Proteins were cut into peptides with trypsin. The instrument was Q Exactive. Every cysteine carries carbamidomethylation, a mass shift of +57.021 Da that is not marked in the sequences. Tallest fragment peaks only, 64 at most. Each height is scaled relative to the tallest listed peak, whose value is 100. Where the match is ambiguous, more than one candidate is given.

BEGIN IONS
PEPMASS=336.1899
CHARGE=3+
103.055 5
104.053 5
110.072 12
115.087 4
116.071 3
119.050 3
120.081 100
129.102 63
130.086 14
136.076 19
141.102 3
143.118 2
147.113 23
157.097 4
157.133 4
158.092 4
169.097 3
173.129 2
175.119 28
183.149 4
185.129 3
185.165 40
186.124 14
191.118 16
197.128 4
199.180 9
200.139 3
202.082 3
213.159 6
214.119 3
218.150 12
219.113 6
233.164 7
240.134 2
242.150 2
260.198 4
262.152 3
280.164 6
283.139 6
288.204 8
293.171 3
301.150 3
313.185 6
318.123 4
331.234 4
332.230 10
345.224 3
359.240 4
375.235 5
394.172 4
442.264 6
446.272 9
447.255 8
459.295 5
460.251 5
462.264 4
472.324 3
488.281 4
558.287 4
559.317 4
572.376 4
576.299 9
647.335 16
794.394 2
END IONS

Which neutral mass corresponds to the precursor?
1005.548 Da, which is the difference m/z − 1.00728 multiplied by 3.

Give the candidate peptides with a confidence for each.
- VIFAEDGKK (0.99)

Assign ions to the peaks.
y1 = 147.113 | y3 = 332.230 | y4 = 447.255 | y5 = 576.299 | y6 = 647.335 | y7 = 794.394 | b2 = 213.159 | y1-18 = 129.102 | y1-17 = 130.086 | y5-18 = 558.287 | a2 = 185.165 | internal-DGK = 301.150 | immonium F = 120.081

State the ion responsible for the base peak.
m/z 120.081 represents immonium F, namely the immonium ion of phenylalanine.

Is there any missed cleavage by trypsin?
Cleavage did not occur after K8; the total is 1.